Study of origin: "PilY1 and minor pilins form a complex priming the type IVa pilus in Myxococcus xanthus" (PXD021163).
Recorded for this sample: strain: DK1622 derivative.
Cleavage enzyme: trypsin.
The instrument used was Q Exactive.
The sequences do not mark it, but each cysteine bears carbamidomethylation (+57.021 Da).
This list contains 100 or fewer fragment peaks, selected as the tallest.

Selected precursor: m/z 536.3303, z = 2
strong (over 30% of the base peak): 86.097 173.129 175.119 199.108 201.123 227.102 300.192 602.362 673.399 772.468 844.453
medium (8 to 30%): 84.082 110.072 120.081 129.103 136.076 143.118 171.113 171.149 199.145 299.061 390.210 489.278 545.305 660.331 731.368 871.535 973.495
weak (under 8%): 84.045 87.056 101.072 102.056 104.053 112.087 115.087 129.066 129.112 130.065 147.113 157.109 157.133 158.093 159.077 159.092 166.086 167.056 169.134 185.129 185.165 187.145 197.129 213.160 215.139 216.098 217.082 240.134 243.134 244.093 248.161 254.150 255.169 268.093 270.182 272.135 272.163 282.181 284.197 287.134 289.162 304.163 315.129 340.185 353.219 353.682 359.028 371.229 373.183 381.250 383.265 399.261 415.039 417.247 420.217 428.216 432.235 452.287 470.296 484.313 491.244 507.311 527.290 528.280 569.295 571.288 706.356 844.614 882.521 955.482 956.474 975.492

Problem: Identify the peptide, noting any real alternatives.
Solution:
- SLVVALVTNR (firm)

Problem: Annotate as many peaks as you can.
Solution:
b2: 201.12
imm(L/I): 86.10
a2: 173.13
y6: 673.40
y7: 772.47
b3: 300.19
y1: 175.12
y5: 602.36
y4: 489.28
int VA-CO: 143.12
y8: 871.54
int VV-CO: 171.15
y3: 390.21
int VA: 171.11
int VV: 199.15
int VVA: 270.18
int AL-CO: 157.13
int LV-CO: 185.17
y1-NH3: 158.09
int AL: 185.13
b4: 399.26
y3-NH3: 373.18
int LV: 213.16
imm(R-NH3): 112.09
int TN: 216.10
b5: 470.30
b5-H2O: 452.29
imm(N): 87.06
int VAL: 284.20
y2-NH3: 272.14
y2: 289.16
b3-H2O: 282.18
y1-H2O: 157.11
int LVVA: 383.27
b4-H2O: 381.25

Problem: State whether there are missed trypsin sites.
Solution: No site was missed.

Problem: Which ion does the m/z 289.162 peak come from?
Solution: What appears at m/z 289.162 is y2, namely the last 2 residues (NR), charge 1+.

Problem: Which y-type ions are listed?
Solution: y1, y2, y3, y4, y5, y6, y7 and y8.